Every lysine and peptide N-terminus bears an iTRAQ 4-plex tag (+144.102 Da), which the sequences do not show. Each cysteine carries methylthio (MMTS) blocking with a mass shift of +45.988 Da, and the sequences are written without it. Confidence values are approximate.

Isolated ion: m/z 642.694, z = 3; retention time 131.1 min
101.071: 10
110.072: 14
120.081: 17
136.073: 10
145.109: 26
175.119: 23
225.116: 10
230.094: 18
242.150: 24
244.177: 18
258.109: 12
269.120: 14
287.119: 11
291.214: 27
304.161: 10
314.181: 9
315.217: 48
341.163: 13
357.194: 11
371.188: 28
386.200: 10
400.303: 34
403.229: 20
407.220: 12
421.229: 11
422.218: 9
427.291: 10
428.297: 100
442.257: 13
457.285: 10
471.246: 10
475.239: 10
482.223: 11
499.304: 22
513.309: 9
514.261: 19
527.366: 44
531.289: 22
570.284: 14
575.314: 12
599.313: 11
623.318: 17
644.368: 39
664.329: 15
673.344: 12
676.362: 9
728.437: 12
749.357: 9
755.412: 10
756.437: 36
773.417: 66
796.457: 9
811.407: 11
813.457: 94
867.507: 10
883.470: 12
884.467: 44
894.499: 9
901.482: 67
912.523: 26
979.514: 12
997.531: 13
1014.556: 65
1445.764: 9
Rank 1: VALVDNGVLQELQVER
Probability correct: 99%
Modifications: only the fixed ones
Elemental formula: C81[13C]3H144N23[15N]O27
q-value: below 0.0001
Order taken from the database: D5-N6
Peak identities: 101.071 (immonium Q), 145.109 (cleaved tag), 175.119 (y1), 242.150 (internal-LQ), 244.177 (b1), 258.109 (internal-QE), 304.161 (y2), 314.181 (y5-NH3^2), 315.217 (b2), 386.200 (y3-NH3), 400.303 (a3), 403.229 (y3), 428.297 (b3), 514.261 (y4-NH3), 527.366 (b4), 531.289 (y4), 644.368 (y5), 728.437 (a6), 755.412 (y6-H2O), 756.437 (b6), 773.417 (y6), 813.457 (b7), 883.470 (y7-H2O), 901.482 (y7), 912.523 (b8), 997.531 (y8-NH3), 1014.556 (y8)

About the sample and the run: The sample is from Acidithiobacillus ferrooxidans ATCC 53993. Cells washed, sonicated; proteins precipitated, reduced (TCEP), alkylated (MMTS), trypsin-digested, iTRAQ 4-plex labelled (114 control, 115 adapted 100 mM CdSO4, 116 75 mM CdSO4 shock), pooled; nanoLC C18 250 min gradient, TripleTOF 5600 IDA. Proteolysis: trypsin. Note that the instrument was TripleTOF 5600.